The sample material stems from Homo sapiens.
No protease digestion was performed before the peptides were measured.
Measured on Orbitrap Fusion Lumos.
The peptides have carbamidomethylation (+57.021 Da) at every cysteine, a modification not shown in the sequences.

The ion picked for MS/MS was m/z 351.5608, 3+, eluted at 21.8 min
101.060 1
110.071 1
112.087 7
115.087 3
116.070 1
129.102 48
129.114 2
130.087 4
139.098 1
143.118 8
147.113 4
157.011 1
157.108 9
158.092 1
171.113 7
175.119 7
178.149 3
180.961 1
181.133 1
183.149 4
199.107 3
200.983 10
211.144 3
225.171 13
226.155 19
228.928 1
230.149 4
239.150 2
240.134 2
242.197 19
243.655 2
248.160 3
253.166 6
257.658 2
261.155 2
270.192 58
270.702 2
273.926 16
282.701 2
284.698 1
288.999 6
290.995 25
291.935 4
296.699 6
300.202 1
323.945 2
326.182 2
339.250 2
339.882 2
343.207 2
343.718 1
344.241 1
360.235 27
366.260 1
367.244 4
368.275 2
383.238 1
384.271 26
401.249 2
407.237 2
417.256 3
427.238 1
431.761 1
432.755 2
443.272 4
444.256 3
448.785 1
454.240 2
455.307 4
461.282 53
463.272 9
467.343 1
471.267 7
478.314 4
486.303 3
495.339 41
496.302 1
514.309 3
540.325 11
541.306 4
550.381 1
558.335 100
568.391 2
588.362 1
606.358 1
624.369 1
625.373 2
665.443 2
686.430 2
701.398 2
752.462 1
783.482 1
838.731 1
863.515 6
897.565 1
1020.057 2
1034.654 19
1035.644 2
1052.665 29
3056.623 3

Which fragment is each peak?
{"y1 +R": 175.119, "y3 +KG": 360.235, "y4 +T": 461.282, "y5 +P": 558.335, "y6 +K": 686.430, "y6(2+)": 343.718, "y7 +P": 783.482, "y8(2+) +L": 448.785, "b2 +RL": 270.192, "b3 +P": 367.244, "b4 +K": 495.339, "b5(2+) +P": 296.699, "y1-H2O": 157.108, "y1-NH3": 158.092, "y3-NH3": 343.207, "y4-H2O": 443.272, "y4-NH3": 444.256, "y5-H2O": 540.325, "y5-NH3": 541.306, "y7-H2O(2+)": 383.238, "b2-NH3": 253.166, "b4-NH3": 478.314, "a1": 129.114, "a2": 242.197, "a3": 339.250, "a4": 467.343, "parent": 1052.665, "internal PT-CO": 171.113, "internal LP-CO": 183.149, "internal PT": 199.107, "internal LP": 211.144, "internal PK": 226.155, "internal TK": 230.149, "imm(R-NH3)": 112.087}

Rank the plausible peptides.
RLPKPTKGR [almost certain, 99%]

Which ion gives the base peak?
m/z 558.335, ion y5, the last 5 residues (PTKGR), charge 1+.